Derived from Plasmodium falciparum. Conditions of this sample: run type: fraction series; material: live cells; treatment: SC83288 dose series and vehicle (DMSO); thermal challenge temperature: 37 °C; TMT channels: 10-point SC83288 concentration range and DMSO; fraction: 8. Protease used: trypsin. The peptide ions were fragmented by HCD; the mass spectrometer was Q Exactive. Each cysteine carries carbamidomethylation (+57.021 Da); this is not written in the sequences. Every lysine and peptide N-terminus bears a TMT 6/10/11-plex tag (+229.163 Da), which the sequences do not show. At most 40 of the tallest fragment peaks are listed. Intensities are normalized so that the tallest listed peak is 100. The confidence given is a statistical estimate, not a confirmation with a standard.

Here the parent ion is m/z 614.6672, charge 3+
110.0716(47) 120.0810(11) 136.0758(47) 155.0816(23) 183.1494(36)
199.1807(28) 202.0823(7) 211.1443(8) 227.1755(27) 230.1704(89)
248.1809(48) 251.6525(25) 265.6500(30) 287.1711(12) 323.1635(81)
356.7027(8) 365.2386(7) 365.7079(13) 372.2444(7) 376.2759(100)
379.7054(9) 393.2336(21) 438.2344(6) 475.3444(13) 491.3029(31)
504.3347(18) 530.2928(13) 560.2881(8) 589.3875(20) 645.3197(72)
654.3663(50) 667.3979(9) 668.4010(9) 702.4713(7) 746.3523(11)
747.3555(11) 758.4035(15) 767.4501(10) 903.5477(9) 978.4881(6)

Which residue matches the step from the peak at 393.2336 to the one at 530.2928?
The gap comes to 137.0592. The residue that fits is histidine (H), residue mass 137.0589.

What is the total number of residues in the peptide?
11 amino acid residues.

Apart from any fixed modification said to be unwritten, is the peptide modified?
Nope.

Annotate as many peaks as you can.
110.0716: immonium H, 136.0758: immonium Y, 155.0816: int GP, 183.1494: int PI-CO, 211.1443: int PI, 230.1704: tag ion, 265.6500: b2++, 323.1635: b3++, 365.2386: a1+, 376.2759: y1+, 379.7054: b4++, 393.2336: b1+, 438.2344: y9+++, 491.3029: y2+, 530.2928: b2+, 645.3197: b3+, 654.3663: y3+, 758.4035: b4+, 767.4501: y4+, 978.4881: b6+

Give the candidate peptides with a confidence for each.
{"YHDLYGPIYDK": "99%"}